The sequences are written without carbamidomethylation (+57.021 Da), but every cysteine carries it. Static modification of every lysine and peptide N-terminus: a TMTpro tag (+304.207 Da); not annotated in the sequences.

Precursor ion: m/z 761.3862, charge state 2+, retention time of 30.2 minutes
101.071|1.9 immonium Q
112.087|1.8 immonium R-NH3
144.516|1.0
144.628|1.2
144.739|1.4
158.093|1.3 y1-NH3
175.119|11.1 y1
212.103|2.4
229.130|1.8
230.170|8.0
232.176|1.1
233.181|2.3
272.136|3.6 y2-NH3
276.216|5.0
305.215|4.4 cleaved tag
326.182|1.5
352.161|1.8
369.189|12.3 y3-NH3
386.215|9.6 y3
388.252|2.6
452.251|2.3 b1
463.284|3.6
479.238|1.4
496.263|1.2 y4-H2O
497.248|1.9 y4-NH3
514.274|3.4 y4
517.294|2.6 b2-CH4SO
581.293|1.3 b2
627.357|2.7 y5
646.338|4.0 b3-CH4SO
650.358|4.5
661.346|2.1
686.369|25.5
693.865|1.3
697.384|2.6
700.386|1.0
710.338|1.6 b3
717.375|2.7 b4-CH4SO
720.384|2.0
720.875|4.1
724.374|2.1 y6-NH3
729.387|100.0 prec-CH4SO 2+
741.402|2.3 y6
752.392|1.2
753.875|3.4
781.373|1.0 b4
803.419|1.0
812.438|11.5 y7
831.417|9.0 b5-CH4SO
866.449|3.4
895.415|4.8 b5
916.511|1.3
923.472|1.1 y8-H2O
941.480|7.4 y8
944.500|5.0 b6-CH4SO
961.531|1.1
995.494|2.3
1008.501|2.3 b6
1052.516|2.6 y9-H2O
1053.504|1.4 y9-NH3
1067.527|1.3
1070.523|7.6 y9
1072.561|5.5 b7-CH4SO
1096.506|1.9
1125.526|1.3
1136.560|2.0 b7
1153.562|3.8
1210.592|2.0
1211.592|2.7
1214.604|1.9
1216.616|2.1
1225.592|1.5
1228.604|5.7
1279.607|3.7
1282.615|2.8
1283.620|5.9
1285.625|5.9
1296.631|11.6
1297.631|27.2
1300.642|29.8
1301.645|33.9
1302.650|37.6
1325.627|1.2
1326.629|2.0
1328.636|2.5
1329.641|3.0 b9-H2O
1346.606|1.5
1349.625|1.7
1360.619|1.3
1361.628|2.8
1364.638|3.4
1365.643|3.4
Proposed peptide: M[Oxidation]EEANIQPNR (99%)
PTMs: oxidation on M1; Formula: C56[13C]7H105N17[15N]2O22S; Mass error: +0.0 ppm; Share of listed intensity explained: 45%; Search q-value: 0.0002; Neutral mass: 1520.758 Da; Residues whose order the peaks leave open: P8-N9

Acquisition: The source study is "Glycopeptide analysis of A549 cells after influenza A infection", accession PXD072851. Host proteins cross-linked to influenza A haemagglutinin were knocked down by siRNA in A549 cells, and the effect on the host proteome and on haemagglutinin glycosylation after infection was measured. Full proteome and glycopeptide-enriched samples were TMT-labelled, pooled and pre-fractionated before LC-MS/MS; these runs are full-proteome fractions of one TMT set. The sample: organism: Homo sapiens; influenza A virus; strain: A549; material: cells; fraction: F13. Digestion was done with trypsin. Fragmentation = HCD.